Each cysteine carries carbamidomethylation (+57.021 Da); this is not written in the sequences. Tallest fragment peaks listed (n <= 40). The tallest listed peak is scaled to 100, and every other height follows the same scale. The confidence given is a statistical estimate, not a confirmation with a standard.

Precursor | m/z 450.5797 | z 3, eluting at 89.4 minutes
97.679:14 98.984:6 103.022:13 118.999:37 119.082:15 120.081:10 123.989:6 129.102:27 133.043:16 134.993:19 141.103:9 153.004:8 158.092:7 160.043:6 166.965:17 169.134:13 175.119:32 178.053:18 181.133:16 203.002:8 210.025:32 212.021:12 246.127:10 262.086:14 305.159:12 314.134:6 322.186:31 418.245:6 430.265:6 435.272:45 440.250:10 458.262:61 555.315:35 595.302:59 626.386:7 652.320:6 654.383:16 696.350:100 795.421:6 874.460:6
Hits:
  KISEPVTCLFR [99%]
Modifications: only the fixed ones; Formula: C60H100N16O17S; Explained intensity: 63%; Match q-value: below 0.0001; Protein match: Dead/DEAH box helicase-like protein (LtaPh_0908600, A0A640KF27); Organism: Leishmania tarentolae; Observed mass: 1348.717 Da; Order not fixed by the main ion series: K1-E4
Matched peaks: 696.350 y5, 458.262 b4, 595.302 y4, 435.272 y3, 555.315 b5, 175.119 y1, 322.186 y2, 654.383 b6, 133.043 imm. C(cam), 262.086 int TC, 305.159 y2-NH3, 120.081 imm. F, 440.250 b4-H2O, 626.386 a6, 158.092 y1-NH3, 430.265 a4, 418.245 y3-NH3, 795.421 y6, 874.460 y7-H2O, 314.134 int SEP

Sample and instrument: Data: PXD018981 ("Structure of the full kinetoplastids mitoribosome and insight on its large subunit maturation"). The study covers Leishmania tarentolae and Trypanosoma cruzi cruzi. Proteolysis: trypsin. MS2 spectra: HCD, acquired on Q Exactive.